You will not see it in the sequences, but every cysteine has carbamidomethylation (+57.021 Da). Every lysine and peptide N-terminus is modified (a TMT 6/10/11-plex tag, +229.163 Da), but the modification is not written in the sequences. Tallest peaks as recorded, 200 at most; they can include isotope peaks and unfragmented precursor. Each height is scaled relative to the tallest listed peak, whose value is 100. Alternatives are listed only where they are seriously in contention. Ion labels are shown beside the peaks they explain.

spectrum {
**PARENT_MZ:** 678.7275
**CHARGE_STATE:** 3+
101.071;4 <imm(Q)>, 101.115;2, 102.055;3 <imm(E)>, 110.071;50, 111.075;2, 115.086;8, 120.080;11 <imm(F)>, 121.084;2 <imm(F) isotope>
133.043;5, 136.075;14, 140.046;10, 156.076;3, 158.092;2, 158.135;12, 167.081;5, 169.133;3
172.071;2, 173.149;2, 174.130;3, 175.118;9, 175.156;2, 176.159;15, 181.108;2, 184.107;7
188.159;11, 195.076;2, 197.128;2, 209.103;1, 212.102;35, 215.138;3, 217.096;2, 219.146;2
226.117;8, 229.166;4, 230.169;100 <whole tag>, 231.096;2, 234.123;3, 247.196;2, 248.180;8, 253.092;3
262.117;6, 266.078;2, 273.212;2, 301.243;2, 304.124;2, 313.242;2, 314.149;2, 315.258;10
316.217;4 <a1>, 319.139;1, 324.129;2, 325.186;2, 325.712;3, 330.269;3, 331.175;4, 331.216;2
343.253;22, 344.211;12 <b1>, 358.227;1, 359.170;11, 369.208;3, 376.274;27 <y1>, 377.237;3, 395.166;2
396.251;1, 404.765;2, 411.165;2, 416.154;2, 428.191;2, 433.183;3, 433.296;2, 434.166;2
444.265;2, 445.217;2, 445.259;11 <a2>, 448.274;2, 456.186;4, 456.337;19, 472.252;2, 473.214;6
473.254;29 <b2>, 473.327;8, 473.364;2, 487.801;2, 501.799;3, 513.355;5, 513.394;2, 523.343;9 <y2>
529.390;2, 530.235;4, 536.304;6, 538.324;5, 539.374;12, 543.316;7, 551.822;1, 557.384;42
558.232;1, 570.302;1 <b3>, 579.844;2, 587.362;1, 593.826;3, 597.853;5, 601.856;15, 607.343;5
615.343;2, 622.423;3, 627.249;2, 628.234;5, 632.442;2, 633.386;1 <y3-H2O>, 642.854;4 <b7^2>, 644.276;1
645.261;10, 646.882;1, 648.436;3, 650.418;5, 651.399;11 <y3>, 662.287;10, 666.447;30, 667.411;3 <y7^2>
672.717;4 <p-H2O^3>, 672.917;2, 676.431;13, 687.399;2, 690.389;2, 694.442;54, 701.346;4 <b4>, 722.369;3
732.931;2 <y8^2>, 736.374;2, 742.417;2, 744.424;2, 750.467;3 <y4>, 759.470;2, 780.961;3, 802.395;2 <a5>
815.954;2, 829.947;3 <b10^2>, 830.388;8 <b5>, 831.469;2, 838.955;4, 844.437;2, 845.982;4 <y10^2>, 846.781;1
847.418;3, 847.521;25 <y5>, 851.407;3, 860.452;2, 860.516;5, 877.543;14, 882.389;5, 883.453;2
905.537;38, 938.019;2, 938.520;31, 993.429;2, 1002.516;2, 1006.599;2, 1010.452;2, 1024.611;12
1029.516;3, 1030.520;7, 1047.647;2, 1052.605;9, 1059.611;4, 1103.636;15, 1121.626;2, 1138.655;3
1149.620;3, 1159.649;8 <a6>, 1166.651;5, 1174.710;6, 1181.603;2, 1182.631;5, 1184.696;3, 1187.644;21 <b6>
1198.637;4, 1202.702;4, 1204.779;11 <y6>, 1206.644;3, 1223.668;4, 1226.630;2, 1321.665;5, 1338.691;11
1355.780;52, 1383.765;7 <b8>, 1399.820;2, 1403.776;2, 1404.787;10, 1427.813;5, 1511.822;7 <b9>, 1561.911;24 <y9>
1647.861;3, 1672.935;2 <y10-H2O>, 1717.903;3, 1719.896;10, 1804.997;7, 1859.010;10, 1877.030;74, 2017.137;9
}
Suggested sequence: NEPMEKPVQFK, high
PTMs: only the fixed ones
Share of listed intensity explained: 25%
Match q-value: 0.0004
Source protein: ubiquitinyl hydrolase 1 (NEMVEDRAFT_v1g241051, A7RVV5)
Position in protein: 485-495
Protein's organism: Nematostella vectensis
Measured neutral mass: 2033.161 Da
Order not fixed by the main ion series: none

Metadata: Species: Nematostella vectensis. Experimental condition: material: decellularized mesoglea (extracellular matrix). Protease: trypsin. The mass spectrometer was Q Exactive.